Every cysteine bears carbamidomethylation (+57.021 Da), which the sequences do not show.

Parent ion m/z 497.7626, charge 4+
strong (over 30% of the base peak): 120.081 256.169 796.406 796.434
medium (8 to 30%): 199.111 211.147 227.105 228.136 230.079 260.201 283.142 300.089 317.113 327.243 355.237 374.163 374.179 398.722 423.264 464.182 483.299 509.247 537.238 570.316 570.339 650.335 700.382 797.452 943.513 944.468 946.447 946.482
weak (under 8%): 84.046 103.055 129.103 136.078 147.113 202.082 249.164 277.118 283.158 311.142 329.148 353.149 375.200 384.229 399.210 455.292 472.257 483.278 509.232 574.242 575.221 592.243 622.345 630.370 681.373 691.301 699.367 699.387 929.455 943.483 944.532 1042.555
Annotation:
y1 +K	147.113
y2 +L	260.201
y3 +Y	423.264
y4 +F	570.339
y5 +E	699.367
y6 +P	796.434
y6++	398.722
y7 +F	943.483
y7++	472.257
y8 +V	1042.555
b3 +VGV	256.169
b4 +V	355.237
b5 +Q	483.299
b6 +F	630.370
b9 +SND	946.482
y5-H2O	681.373
b7-H2O	699.387
b7-NH3	700.382
b9-NH3	929.455
a2	129.103
a4	327.243
PE-CO internal	199.111
PE internal	227.105
VQ internal	228.136
ND internal	230.079
FY internal	311.142
SND internal	317.113
NDV internal	329.148
FPE internal	374.179
GVVQ internal	384.229
FSND internal	464.182
PEFY internal	537.238
immonium E-H2O	84.046
immonium F	120.081
immonium Y	136.078
Best hit: VGVVQFSNDVFPEFYLK (confidence 99%)
Intensity explained: 68%
Residues the ladder does not order: V1-V3, S7-D9

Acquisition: Origin (species): Homo sapiens. The digest was prepared with trypsin. Acquisition instrument: TripleTOF 5600.